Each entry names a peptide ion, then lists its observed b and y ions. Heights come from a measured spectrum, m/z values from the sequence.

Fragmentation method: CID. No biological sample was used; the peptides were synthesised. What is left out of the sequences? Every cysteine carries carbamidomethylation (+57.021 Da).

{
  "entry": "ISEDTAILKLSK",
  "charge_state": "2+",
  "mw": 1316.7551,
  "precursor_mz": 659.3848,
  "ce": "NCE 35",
  "data": [[201.123, 31, "b2"], [234.145, 46, "y2"], [330.166, 31, "b3"], [347.229, 138, "y3"], [386.768, 31, "y7(2+)"], [437.292, 92, "y8(2+)"], [445.193, 154, "b4"], [475.324, 200, "y4"], [486.274, 108, "b9(2+)"], [494.806, 77, "y9(2+)"], [546.241, 123, "b5"], [559.327, 246, "y10(2+)"], [586.332, 138, "b11(2+)"], [588.408, 354, "y5"], [602.843, 1000, "y11(2+)"], [617.278, 231, "b6"], [701.492, 354, "y6"], [730.362, 215, "b7"], [772.529, 323, "y7"], [843.446, 123, "b8"], [873.577, 415, "y8"], [971.541, 92, "b9"], [988.604, 231, "y9"], [1084.625, 123, "b10"], [1117.646, 200, "y10"], [1171.657, 123, "b11"], [1204.678, 123, "y11"]]
}

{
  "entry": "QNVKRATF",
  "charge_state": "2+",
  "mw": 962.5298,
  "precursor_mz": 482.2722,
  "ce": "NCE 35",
  "data": [[166.086, 150, "y1"], [267.134, 540, "y2"], [313.690, 30, "b5(2+)"], [338.171, 70, "y3"], [349.209, 250, "b6(2+)"], [399.733, 1000, "b7(2+)"], [470.272, 130, "b4"], [626.373, 920, "b5"], [697.410, 720, "b6"], [798.458, 30, "b7"], [835.478, 20, "y7"]]
}

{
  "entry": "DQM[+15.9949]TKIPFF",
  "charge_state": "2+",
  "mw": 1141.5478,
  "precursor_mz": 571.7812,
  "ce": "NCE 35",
  "data": [[166.086, 20, "y1"], [244.093, 60, "b2"], [313.155, 40, "y2"], [391.128, 30, "b3"], [410.207, 870, "y3"], [415.707, 70, "b7(2+)"], [450.238, 20, "y7(2+)"], [489.242, 300, "b8(2+)"], [492.176, 50, "b4"], [514.268, 20, "y8(2+)"], [523.292, 120, "y4"], [620.271, 140, "b5"], [651.386, 50, "y5"], [733.355, 1000, "b6"], [752.434, 100, "y6"], [830.408, 30, "b7"], [899.470, 150, "y7"], [977.476, 170, "b8"]]
}

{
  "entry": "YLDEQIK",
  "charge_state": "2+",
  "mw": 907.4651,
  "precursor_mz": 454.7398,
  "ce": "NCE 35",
  "data": [[147.113, 20, "y1"], [260.197, 10, "y2"], [277.155, 250, "b2"], [388.255, 20, "y3"], [392.182, 30, "b3"], [517.298, 50, "y4"], [632.325, 1000, "y5"], [745.409, 90, "y6"], [762.367, 30, "b6"]]
}

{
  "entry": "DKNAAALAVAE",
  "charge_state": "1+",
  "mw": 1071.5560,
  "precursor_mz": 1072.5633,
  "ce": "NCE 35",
  "data": [[500.246, 20, "b5"], [571.283, 60, "b6"], [684.367, 170, "b7"], [755.405, 300, "b8"], [854.473, 1000, "b9"], [925.510, 580, "b10"], [957.536, 70, "y10"]]
}

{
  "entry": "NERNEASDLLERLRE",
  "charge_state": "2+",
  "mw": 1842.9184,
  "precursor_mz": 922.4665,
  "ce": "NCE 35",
  "data": [[400.194, 10, "b3"], [514.237, 20, "b4"], [573.347, 30, "y4"], [643.279, 50, "b5"], [714.317, 20, "b6"], [770.889, 10, "b13(2+)"], [800.924, 60, "y13(2+)"], [801.349, 60, "b7"], [848.940, 1000, "b14(2+)"], [865.445, 30, "y14(2+)"], [916.375, 50, "b8"], [928.557, 40, "y7"], [1201.654, 20, "y10"], [1271.586, 40, "b11"]]
}